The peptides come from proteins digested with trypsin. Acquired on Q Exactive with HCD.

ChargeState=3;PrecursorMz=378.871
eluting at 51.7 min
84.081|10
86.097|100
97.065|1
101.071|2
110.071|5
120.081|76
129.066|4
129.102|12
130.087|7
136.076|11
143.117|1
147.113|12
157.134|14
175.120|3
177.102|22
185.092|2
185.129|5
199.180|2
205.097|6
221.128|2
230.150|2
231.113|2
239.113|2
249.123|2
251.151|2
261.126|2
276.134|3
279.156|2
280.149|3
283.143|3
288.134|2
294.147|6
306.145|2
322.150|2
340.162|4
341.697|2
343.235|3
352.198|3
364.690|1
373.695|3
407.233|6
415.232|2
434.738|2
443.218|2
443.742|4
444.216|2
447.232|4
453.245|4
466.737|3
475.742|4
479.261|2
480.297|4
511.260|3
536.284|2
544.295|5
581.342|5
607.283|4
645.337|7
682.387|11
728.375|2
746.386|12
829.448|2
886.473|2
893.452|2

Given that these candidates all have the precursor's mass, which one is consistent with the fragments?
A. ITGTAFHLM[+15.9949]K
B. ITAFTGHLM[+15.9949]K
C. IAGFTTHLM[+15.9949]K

C
For the b and y ions, the match counts are 7 for A, 7 for B and 14 for C.

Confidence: very strong, 99%
Assigned peaks:
- 147.11: y(1)
- 294.15: y(2)
- 407.23: y(3)
- 544.30: y(4)
- 645.34: y(5)
- 746.39: y(6)
- 373.70: y(6)²⁺
- 893.45: y(7)
- 447.23: y(7)²⁺
- 475.74: y(8)²⁺
- 511.26: y(9)²⁺
- 185.13: b(2)
- 728.38: b(7)
- 364.69: b(7)²⁺
- 129.10: y(1)-H2O
- 130.09: y(1)-NH3
- 230.15: y(2)-CH4SO
- 343.24: y(3)-CH4SO
- 480.30: y(4)-CH4SO
- 581.34: y(5)-CH4SO
- 682.39: y(6)-CH4SO
- 341.70: y(6)-CH4SO²⁺
- 415.23: y(7)-CH4SO²⁺
- 886.47: y(8)-CH4SO
- 443.74: y(8)-CH4SO²⁺
- 466.74: y(8)-H2O²⁺
- 479.26: y(9)-CH4SO²⁺
- 157.13: a(2)
- 101.07: AG-CO internal
- 129.07: AG internal
- 177.10: GF-CO internal
- 205.10: GF internal
- 221.13: FT-CO internal
- 231.11: FT-H2O internal
- 239.11: TH internal
- 249.12: FT internal
- 251.15: HL internal
- 261.13: LM[+15.9949] internal
- 276.13: AGF internal
- 288.13: GFT-H2O internal
- 306.15: GFT internal
- 322.15: TTH-H2O internal
- 340.16: TTH internal
- 352.20: THL internal
- 453.25: TTHL internal
- 84.08: immonium K-NH3
- 86.10: immonium L/I
- 110.07: immonium H
- 120.08: immonium F